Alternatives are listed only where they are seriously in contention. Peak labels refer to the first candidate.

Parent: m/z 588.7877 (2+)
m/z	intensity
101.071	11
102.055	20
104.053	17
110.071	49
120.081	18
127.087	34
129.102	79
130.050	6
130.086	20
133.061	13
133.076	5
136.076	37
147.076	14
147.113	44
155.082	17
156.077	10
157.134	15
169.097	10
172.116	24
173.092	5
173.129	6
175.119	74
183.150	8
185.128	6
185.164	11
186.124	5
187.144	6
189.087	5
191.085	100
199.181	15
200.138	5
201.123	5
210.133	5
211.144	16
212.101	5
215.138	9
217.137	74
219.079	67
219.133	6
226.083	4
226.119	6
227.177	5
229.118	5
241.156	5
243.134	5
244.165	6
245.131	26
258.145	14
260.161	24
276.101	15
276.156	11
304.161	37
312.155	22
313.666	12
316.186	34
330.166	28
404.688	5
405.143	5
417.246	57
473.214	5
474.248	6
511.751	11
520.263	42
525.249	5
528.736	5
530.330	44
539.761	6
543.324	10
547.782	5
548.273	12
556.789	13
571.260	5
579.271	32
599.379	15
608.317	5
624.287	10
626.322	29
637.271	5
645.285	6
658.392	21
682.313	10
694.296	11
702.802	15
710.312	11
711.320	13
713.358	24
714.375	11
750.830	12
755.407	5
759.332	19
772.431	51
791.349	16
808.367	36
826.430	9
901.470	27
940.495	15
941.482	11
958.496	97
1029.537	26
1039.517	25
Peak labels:
175.119  y1
304.161  y2
417.246  y3
530.330  y4
658.392  y5
772.431  y6
901.470  y7
958.496  y8
1029.537  y9
219.079  b2
276.101  b3
405.143  b4
755.407  y6-NH3
155.082  b2-CH4SO
212.101  b3-CH4SO
191.085  a2
556.789  precursor-CH4SO++
101.071  Q immonium
102.055  E immonium
104.053  M immonium
Best candidate: M(+15.99)AGENQLLER
Chance of being right: 0.99
Chemical formula: C47H81N15O18S | Share of listed intensity explained: 37% | Backbone bonds with an ion: 9 of 9 | From protein: DNA-dependent protein kinase catalytic subunit (PRKDC, P78527) | Measured neutral mass: 1175.561 Da

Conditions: The origin of the sample is Homo sapiens. Conditions of this sample: extract: multidrug inhibitor bead kinase enrichment; method: 2 m monolithic silica-C18 column, Q Exactive. Fragmented using HCD.